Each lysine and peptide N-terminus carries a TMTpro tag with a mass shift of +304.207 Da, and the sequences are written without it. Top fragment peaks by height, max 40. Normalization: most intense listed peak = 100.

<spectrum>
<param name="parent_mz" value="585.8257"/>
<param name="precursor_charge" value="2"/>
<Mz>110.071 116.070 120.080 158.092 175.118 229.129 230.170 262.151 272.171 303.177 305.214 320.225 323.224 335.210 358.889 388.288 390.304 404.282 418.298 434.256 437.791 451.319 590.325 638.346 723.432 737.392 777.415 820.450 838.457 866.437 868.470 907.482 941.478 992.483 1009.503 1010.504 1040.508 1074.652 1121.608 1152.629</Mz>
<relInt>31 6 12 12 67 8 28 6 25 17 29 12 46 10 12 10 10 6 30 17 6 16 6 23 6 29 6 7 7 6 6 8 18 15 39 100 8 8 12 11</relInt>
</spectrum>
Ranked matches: {"EFGLSSAR": "good", "EFGVTTGR": "speculative"}
Mods: only the fixed ones
Monoisotopic mass: 1169.6365 Da
Error: +0.3 ppm
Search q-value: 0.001
From protein: Phosphatidylinositol N-acetylglucosaminyltransferase subunit H (Pigh, Q5M9N4)
Residues: 28-35
Taxon: Mus musculus
Residues whose order the peaks leave open: L4-S5, S6-A7
Peak labels, assuming the first: {"immonium F": 120.080, "y1-NH3": 158.092, "y1": 175.118, "y2-NH3": 229.129, "cleaved tag": 305.214, "b1": 434.256, "y6": 590.325, "b3": 638.346, "y7": 737.392, "b5-H2O": 820.450, "b5": 838.457, "b6-H2O": 907.482}

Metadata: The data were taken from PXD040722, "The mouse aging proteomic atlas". The sample was sourced from Mus musculus. Recorded for this sample: strain: C57BL/6J; genotype: wild type; mixed in run: ages 6, 15, 24 and 30 months. Proteins were subjected to digestion with trypsin. Acquisition was done on Orbitrap Fusion Lumos.